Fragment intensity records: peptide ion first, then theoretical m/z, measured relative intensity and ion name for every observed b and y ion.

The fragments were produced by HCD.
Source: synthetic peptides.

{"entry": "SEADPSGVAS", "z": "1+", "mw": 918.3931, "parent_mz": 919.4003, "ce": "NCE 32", "msms": {"177.087": [6, "y2"], "217.082": [37, "b2"], "288.119": [13, "b3"], "333.177": [2, "y4"], "403.146": [35, "b4"], "420.209": [3, "y5"], "500.199": [7, "b5"], "517.262": [100, "y6"], "587.231": [12, "b6"], "632.289": [6, "y7"], "644.252": [37, "b7"], "703.326": [1, "y8"], "743.321": [75, "b8"], "814.358": [20, "b9"]}}

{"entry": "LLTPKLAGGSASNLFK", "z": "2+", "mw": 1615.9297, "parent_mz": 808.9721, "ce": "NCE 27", "msms": {"147.113": [11, "y1"], "227.175": [18, "b2"], "294.181": [13, "y2"], "328.223": [10, "b3"], "407.265": [3, "y3"], "596.838": [11, "y12 2+"], "605.843": [2, "b13 2+"], "645.364": [100, "y13 2+"], "662.385": [6, "b14 2+"], "666.455": [8, "b6"], "695.888": [40, "y14 2+"], "737.492": [5, "b7"], "794.513": [3, "b8"], "823.431": [4, "y8"], "880.452": [21, "y9"], "951.489": [24, "y10"], "1064.573": [22, "y11"], "1096.636": [3, "b12"], "1192.668": [5, "y12"], "1210.679": [4, "b13"], "1289.721": [26, "y13"], "1323.763": [3, "b14"], "1390.769": [5, "y14"], "1470.832": [2, "b15"]}}

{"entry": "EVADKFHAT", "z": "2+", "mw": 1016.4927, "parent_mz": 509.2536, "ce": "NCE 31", "msms": {"120.066": [9, "y1"], "191.103": [21, "y2"], "229.118": [41, "b2"], "300.155": [9, "b3"], "328.162": [29, "y3"], "359.680": [10, "y6 2+"], "395.198": [40, "y7 2+"], "414.206": [10, "b7 2+"], "444.732": [21, "y8 2+"], "449.725": [25, "b8 2+"], "475.230": [14, "y4"], "603.325": [22, "y5"], "718.352": [29, "y6"], "789.389": [100, "y7"]}}

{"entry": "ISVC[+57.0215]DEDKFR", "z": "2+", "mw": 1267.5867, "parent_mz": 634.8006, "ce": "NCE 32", "msms": {"175.119": [13, "y1"], "201.123": [34, "b2"], "300.192": [2, "b3"], "322.187": [10, "y2"], "405.193": [2, "y6 2+"], "450.282": [35, "y3"], "460.222": [2, "b4"], "485.208": [74, "y7 2+"], "534.743": [59, "y8 2+"], "565.309": [14, "y4"], "575.249": [2, "b5"], "578.259": [87, "y9 2+"], "694.352": [26, "y5"], "809.379": [50, "y6"], "819.319": [2, "b7"], "969.409": [100, "y7"], "1068.478": [36, "y8"], "1094.482": [1, "b9"], "1155.510": [32, "y9"]}}